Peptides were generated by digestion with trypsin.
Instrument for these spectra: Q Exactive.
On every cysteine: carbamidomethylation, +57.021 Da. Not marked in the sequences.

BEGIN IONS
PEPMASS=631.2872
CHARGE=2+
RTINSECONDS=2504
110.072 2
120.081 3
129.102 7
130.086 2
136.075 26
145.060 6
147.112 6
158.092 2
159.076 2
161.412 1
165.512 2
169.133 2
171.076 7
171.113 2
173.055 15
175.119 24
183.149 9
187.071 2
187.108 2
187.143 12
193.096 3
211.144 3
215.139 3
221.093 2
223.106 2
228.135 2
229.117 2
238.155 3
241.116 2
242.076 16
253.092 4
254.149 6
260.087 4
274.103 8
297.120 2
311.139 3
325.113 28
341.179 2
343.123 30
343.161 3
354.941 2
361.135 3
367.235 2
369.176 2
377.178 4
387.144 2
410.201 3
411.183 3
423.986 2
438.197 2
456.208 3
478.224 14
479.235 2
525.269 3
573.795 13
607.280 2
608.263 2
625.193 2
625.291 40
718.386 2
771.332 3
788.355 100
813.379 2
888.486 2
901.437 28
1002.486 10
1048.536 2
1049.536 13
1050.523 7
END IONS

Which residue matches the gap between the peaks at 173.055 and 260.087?
Gap of 87.032 observed, consistent with residue mass 87.032 for serine (S).

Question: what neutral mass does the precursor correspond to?
With 1.00728 as the proton mass, (m/z − 1.00728) × 2 = 1260.560 Da.

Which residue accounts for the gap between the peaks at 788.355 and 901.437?
For a gap of 113.082, the match is leucine or isoleucine (L/I), with residue mass 113.084.

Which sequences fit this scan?
1. DGSTIYFTSDR - very high, 99%

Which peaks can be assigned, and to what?
immonium F 120.08
immonium Y 136.08
a2 145.06
y1-NH3 158.09
b2 173.06
y1 175.12
int TI-CO 187.14
int TI 215.14
b3-H2O 242.08
b3 260.09
int YF 311.14
b4-H2O 343.12
b4 361.14
y3 377.18
b5-H2O 456.21
y4 478.22
int TIYF 525.27
y5-H2O 607.28
y5-NH3 608.26
y5 625.29
y6-NH3 771.33
y6 788.36
y7 901.44
y8 1002.49

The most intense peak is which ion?
The ion y6 gives the peak at m/z 788.355; it corresponds to the last 6 residues (YFTSDR), charge 1+.